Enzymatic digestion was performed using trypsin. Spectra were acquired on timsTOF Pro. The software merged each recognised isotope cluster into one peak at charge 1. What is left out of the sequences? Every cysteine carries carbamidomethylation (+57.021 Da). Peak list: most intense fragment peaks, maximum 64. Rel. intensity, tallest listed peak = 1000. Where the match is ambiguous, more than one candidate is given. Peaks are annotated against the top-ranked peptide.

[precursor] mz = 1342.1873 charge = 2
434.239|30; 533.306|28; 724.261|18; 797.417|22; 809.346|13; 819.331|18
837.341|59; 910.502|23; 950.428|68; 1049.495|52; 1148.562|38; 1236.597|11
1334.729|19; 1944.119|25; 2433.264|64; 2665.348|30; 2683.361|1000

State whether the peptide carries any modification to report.
None.

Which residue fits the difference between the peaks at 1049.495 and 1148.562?
The distance between the peaks is 99.067, which fits the residue mass of valine (V), 99.068.

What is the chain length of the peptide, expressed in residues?
Residues: 23.

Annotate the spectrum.
434.239 → y3
533.306 → y4
724.261 → b6
797.417 → y6
809.346 → a7
819.331 → b7-H2O
837.341 → b7
910.502 → y7
950.428 → b8
1049.495 → b9
1148.562 → b10
1334.729 → y11
2433.264 → y21
2683.361 → prec

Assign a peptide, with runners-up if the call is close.
YSPDCTIIVVSNPVDILTYVTWK (confidence 0.99)